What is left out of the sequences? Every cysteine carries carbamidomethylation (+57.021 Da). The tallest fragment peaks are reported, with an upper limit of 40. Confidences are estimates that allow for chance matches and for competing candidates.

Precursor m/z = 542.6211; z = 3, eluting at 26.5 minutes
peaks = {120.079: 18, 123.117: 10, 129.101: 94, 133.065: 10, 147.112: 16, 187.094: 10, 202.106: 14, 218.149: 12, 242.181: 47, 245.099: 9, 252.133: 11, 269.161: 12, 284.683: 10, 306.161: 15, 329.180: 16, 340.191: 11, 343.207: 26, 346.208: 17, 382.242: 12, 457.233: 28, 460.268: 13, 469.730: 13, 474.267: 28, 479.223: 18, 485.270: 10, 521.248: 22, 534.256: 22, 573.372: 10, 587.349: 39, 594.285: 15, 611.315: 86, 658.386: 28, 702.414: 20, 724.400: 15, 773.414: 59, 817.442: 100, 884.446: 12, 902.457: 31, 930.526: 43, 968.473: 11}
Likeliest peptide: [+26.0157]-NKLNDLEDALQQAK
Chance of being right: 0.85
Calculated mass: 1624.8420 Da; Error: -0.4 ppm; Backbone bonds with an ion: 11 of 13; Protein: Keratin, type II cytoskeletal 1 (KRT1, P04264); Residues: 442-455; Protein's organism: Homo sapiens; Measured neutral mass: 1624.841 Da; Residues whose order the peaks leave open: N1-K2, N4-D5
Peaks accounted for: 129.101 = y1-H2O; 147.112 = y1; 218.149 = y2; 252.133 = b2-NH3; 269.161 = b2; 306.161 = b5++; 329.180 = y3-NH3; 346.208 = y3; 382.242 = b3; 474.267 = y4; 587.349 = y5; 594.285 = b5-NH3; 611.315 = b5; 658.386 = y6; 724.400 = b6; 773.414 = y7; 884.446 = y8-H2O; 902.457 = y8; 968.473 = b8

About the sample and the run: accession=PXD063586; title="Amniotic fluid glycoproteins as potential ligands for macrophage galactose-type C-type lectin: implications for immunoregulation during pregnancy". Organism: Homo sapiens. The study tests whether human amniotic fluid glycoproteins bind the macrophage galactose-type C-type lectin (MGL, CLEC10A), a possible immunoregulatory route during pregnancy. Amniotic fluid proteins were isolated by MGL pull-down and by the GalNAc-binding lectins WFL and VVL, and identified by LC-MS/MS. MGL-isolated proteins were also separated by gel into fractions. Protein cleavage by trypsin. Spectra were acquired on Orbitrap Exploris 480.